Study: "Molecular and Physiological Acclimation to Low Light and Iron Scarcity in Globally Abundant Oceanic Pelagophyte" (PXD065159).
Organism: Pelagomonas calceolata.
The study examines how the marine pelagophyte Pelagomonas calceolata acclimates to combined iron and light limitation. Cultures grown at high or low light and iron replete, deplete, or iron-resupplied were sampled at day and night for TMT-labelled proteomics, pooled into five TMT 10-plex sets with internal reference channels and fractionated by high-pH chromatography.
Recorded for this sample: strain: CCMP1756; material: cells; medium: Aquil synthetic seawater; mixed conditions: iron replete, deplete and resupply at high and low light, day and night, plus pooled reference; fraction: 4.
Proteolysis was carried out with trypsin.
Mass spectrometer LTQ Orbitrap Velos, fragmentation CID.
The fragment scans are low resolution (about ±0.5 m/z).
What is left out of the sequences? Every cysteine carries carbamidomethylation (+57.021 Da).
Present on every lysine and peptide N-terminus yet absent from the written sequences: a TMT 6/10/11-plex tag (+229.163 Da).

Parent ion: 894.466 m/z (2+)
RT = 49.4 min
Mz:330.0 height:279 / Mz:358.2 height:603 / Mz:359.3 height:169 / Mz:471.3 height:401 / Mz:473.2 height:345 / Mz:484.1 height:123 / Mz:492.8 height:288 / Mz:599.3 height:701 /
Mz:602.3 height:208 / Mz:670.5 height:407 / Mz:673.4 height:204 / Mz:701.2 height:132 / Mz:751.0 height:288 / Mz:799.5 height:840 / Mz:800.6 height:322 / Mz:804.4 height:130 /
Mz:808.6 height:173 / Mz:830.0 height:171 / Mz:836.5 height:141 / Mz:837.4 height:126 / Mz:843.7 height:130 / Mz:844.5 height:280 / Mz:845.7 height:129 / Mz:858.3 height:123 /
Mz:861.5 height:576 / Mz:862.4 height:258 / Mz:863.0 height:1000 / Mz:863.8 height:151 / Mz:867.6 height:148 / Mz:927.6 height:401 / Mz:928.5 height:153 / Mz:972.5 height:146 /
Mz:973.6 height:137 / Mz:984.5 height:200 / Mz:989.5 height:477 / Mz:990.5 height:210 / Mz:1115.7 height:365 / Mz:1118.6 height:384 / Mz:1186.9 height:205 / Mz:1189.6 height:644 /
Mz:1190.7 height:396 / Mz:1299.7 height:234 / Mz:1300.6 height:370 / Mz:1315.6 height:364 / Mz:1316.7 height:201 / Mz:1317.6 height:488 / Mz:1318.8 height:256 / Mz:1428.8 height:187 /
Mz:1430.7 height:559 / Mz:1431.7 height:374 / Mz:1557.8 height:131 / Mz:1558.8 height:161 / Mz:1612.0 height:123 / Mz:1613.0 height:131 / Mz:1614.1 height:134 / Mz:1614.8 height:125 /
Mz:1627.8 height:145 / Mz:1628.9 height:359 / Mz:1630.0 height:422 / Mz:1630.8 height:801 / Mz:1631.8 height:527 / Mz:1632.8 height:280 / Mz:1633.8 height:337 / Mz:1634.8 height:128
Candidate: QLQAEQGMAELQGR
Estimated confidence: very high
Mods: only the fixed ones
Intensity explained: 60%
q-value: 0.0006
Protein match: Dynein light chain (PECAL_1P30270, A0A8J2S909)
Position in protein: 155-168
Observed mass: 1786.917 Da
What each peak is:
m/z 473.2: y4
m/z 602.3: y5
m/z 673.4: y6
m/z 804.4: y7
m/z 861.5: y8
m/z 989.5: y9
m/z 1118.6: y10
m/z 1189.6: y11
m/z 1317.6: y12
m/z 1430.7: y13
m/z 358.2: b1
m/z 471.3: b2
m/z 599.3: b3
m/z 670.5: b4
m/z 799.5: b5
m/z 927.6: b6
m/z 984.5: b7
m/z 1115.7: b8
m/z 1315.6: b10
m/z 1428.8: b11
m/z 844.5: y8-NH3
m/z 972.5: y9-NH3
m/z 1299.7: y12-H2O
m/z 359.3: b1 iso1
m/z 800.6: b5 iso1
m/z 845.7: y8-NH3 iso1
m/z 862.4: y8 iso1
m/z 928.5: b6 iso1
m/z 990.5: y9 iso1
m/z 1190.7: y11 iso1
m/z 1316.7: b10 iso1
m/z 1318.8: y12 iso1
m/z 1431.7: y13 iso1